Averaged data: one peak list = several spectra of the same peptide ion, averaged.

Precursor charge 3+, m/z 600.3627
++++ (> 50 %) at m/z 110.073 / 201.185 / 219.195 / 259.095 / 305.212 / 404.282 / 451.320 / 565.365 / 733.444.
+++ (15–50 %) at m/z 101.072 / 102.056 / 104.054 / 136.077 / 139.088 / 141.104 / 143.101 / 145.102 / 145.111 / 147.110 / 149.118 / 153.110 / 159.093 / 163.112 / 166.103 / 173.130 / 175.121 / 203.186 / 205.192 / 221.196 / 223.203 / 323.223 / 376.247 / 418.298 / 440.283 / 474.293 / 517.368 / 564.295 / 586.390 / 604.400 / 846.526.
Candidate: (+304.21)-VLSEITSSLNK(+304.21)
Certainty: secure
Lower-ranked matches: none
Mods: an iTRAQ 8-plex tag on the N-terminus and an iTRAQ 8-plex tag on K11
Calculated monoisotopic mass: 1798.0661 Da
Source protein: Pyrroline-5-carboxylate reductase (proC, P0A9L8)
Stretches of unproven order: T6-L9
What each peak is: 733.444 = b(4), 451.320 = y(1), 404.282 = b(1), 565.365 = y(2), 305.212 = whole tag, 102.056 = immonium E, 517.368 = b(2), 846.526 = b(5), 586.390 = b(3)-H2O, 604.400 = b(3)

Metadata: The sample was obtained from Escherichia coli. The peptide ions were fragmented by HCD.